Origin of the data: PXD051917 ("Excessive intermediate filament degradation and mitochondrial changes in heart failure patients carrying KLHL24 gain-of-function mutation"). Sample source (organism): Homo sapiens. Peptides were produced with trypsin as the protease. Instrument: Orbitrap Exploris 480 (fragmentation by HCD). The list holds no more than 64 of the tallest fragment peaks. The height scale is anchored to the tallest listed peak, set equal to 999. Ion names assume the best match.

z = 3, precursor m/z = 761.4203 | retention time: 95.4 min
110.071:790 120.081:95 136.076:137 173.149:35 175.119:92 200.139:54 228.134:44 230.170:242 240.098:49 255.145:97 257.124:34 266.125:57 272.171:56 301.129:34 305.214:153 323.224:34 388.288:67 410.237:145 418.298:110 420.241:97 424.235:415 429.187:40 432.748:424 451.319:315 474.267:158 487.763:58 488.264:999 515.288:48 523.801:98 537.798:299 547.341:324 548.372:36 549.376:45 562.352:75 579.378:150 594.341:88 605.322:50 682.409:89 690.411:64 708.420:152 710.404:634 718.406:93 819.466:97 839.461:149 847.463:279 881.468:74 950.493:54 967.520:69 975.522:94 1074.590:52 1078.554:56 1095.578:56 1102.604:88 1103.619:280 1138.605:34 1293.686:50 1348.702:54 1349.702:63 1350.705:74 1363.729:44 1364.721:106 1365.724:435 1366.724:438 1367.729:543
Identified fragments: 110.07 imm H; 136.08 imm Y; 200.14 int QV-CO; 228.13 int QV; 257.12 int QQ; 266.13 int HQ; 301.13 int YH; 305.21 cleaved tag; 418.30 b1; 424.24 b4^2; 429.19 int YHQ; 451.32 y1; 488.26 b5^2; 537.80 b6^2; 547.34 b2; 562.35 y2-NH3; 579.38 y2; 594.34 b7^2; 682.41 a3; 690.41 y3-H2O; 708.42 y3; 710.40 b3; 819.47 a4; 839.46 y4; 847.46 b4; 950.49 y5-NH3; 967.52 y5; 975.52 b5; 1074.59 b6; 1078.55 y6-NH3; 1095.58 y6
Interpretation: [TMTpro]-LEYHQVIQQMEQK[TMTpro] (near certain)
PTMs: a TMTpro tag on the N-terminus and a TMTpro tag on K13 | Elemental formula: C89[13C]14H166N22[15N]4O29S | Calculated monoisotopic mass: 2281.2386 Da | Share of listed intensity explained: 58% | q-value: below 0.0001 | Protein: Nucleobindin-2 (NUCB2, P80303) | Location: 387-399 | Taxon: Homo sapiens
Likely co-fragmented peptide: [TMTpro]-DANLYISGLPR (2+, m/z 761.93): 175.12 y1; 272.17 y2; 605.32 b3; 718.41 b4; 881.47 b5; 1103.62 y10; 1138.61 b8